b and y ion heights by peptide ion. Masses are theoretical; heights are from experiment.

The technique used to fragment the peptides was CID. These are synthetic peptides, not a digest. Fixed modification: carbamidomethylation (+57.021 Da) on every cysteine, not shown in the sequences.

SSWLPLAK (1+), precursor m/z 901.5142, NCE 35
BEGIN PEAKS
'428.287' '1.00' = y4
'727.450' '0.16' = y6
'755.409' '0.10' = b7
'541.371' '0.09' = y5
'474.235' '0.05' = b4
'684.372' '0.05' = b6
'361.151' '0.04' = b3
'571.287' '0.03' = b5
'331.234' '0.02' = y3
END PEAKS

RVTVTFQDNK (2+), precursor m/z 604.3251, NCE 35
BEGIN PEAKS
'947.495' '1.00' = b8
'261.156' '0.37' = y2
'832.468' '0.33' = b7
'704.409' '0.25' = b6
'1061.537' '0.20' = b9
'557.341' '0.19' = b5
'456.293' '0.17' = b4
'376.183' '0.09' = y3
'752.357' '0.09' = y6
'504.241' '0.06' = y4
'651.310' '0.06' = y5
'851.426' '0.04' = y7
'357.224' '0.03' = b3
'531.272' '0.03' = b9²⁺
'952.473' '0.03' = y8
'1051.542' '0.03' = y9
'256.177' '0.02' = b2
'474.251' '0.02' = b8²⁺
'476.740' '0.02' = y8²⁺
'416.737' '0.01' = b7²⁺
END PEAKS

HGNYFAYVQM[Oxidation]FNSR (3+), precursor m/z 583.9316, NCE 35
BEGIN PEAKS
'614.266' '1.00' = b10²⁺
'853.363' '0.92' = b7
'798.356' '0.91' = y6
'476.719' '0.72' = b8²⁺
'690.299' '0.66' = b6
'523.262' '0.56' = y4
'670.298' '0.48' = y5
'427.185' '0.47' = b7²⁺
'449.216' '0.40' = y7²⁺
'399.682' '0.33' = y6²⁺
'530.748' '0.29' = y8²⁺
'952.431' '0.27' = b8
'744.822' '0.26' = b12²⁺
'687.800' '0.24' = b11²⁺
'376.194' '0.21' = y3
'566.266' '0.20' = y9²⁺
'897.425' '0.19' = y7
'788.338' '0.17' = b13²⁺
'262.151' '0.12' = y2
'335.652' '0.11' = y5²⁺
'345.653' '0.09' = b6²⁺
'472.194' '0.08' = b4
'540.749' '0.08' = b9²⁺
'619.262' '0.08' = b5
'1080.490' '0.05' = b9
'639.800' '0.04' = y10²⁺
'1060.488' '0.04' = y8
'175.119' '0.03' = y1
'310.135' '0.03' = b5²⁺
'1227.525' '0.01' = b10
END PEAKS

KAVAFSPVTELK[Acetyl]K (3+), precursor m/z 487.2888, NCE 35
BEGIN PEAKS
'660.393' '1.00' = y5
'428.761' '0.85' = y7²⁺
'330.700' '0.53' = y5²⁺
'604.345' '0.49' = b6
'400.737' '0.38' = b8²⁺
'451.261' '0.30' = b9²⁺
'351.203' '0.29' = b7²⁺
'559.345' '0.28' = y4
'430.302' '0.25' = y3
'800.466' '0.25' = b8
'657.377' '0.24' = b12²⁺
'472.277' '0.23' = y8²⁺
'517.313' '0.22' = b5
'515.782' '0.14' = b10²⁺
'317.218' '0.11' = y2
'302.676' '0.09' = b6²⁺
'572.324' '0.08' = b11²⁺
'759.461' '0.08' = y6
'856.514' '0.06' = y7
'280.176' '0.04' = y4²⁺
'701.398' '0.04' = b7
'147.113' '0.03' = y1
'370.245' '0.03' = b4
'299.208' '0.02' = b3
'581.329' '0.02' = y10²⁺
'666.382' '0.02' = y12²⁺
'901.514' '0.02' = b9
'630.864' '0.01' = y11²⁺
END PEAKS

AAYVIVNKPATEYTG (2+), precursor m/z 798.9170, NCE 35
BEGIN PEAKS
'761.401' '1.00' = b14²⁺
'738.330' '0.46' = y7
'1257.684' '0.34' = b12
'710.877' '0.28' = b13²⁺
'617.366' '0.26' = b6
'859.504' '0.26' = b8
'518.297' '0.25' = b5
'629.346' '0.24' = b12²⁺
'980.468' '0.22' = y9
'1079.537' '0.21' = y10
'731.409' '0.17' = b7
'405.213' '0.13' = b4
'866.425' '0.13' = y8
'1192.621' '0.12' = y11
'340.150' '0.11' = y3
'1027.594' '0.11' = b10
'1128.641' '0.11' = b11
'1420.747' '0.09' = b13
'570.241' '0.07' = y5
'646.348' '0.07' = y12²⁺
'306.145' '0.04' = b3
'469.193' '0.04' = y4
'490.738' '0.04' = y9²⁺
'727.880' '0.03' = y13²⁺
'763.398' '0.03' = y14²⁺
'564.824' '0.02' = b11²⁺
'641.278' '0.02' = y6
'1291.689' '0.02' = y12
'540.272' '0.01' = y10²⁺
END PEAKS

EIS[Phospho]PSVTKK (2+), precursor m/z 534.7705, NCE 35
BEGIN PEAKS
'659.409' '1.00' = y6
'413.707' '0.32' = y7²⁺
'826.407' '0.25' = y7
'410.132' '0.22' = b3
'470.249' '0.21' = y8²⁺
'922.428' '0.13' = b8
'376.255' '0.12' = y3
'461.718' '0.09' = b8²⁺
'475.324' '0.09' = y4
'243.134' '0.08' = b2
'275.208' '0.08' = y2
'330.208' '0.08' = y6²⁺
'507.185' '0.06' = b4
'939.491' '0.04' = y8
'281.682' '0.02' = y5²⁺
'693.286' '0.02' = b6
'794.333' '0.02' = b7
'562.356' '0.01' = y5
END PEAKS